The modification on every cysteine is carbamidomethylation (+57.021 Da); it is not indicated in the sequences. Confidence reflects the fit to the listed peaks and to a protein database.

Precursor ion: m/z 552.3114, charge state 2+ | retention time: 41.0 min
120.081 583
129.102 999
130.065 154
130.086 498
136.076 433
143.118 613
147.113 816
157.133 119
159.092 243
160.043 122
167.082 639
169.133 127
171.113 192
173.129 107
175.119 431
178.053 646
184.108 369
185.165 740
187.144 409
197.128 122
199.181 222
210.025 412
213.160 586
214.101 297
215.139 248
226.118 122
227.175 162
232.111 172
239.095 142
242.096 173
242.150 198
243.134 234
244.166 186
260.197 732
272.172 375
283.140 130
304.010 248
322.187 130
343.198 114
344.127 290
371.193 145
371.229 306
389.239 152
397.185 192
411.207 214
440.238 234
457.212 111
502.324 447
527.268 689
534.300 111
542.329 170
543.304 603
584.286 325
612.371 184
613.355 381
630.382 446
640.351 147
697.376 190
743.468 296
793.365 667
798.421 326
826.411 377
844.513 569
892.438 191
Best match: QMTLQLELK (secure, 99%)
Elemental formula: C48H86N12O15S; Share of listed intensity explained: 40%; Backbone bonds with an ion: 7 of 8; From protein: NACHT, LRR and PYD domains-containing protein 4 (NLRP4, Q96MN2); Residues the ladder does not order: Q1-M2
Annotation: 129.102 y1-H2O; 130.086 y1-NH3; 147.113 y1; 232.111 a2; 242.096 b2-H2O; 260.197 y2; 343.198 int(TLQ); 344.127 b3-NH3; 371.193 int(QLE); 371.229 y3-H2O; 389.239 y3; 457.212 b4-NH3; 502.324 y4; 543.304 p-H2O²⁺; 584.286 b5-H2O; 612.371 y5-H2O; 613.355 y5-NH3; 630.382 y5; 697.376 b6-H2O; 743.468 y6; 826.411 b7-H2O; 844.513 y7

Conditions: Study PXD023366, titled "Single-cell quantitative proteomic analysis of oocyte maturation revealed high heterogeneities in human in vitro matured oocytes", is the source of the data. This sample is of Homo sapiens origin. Sample details: material: oocyte (single cell); time: germinal vesicle stage; treatment: none (immature). Protease used: trypsin. The mass spectrometer used was Q Exactive HF, with HCD as the fragmentation method.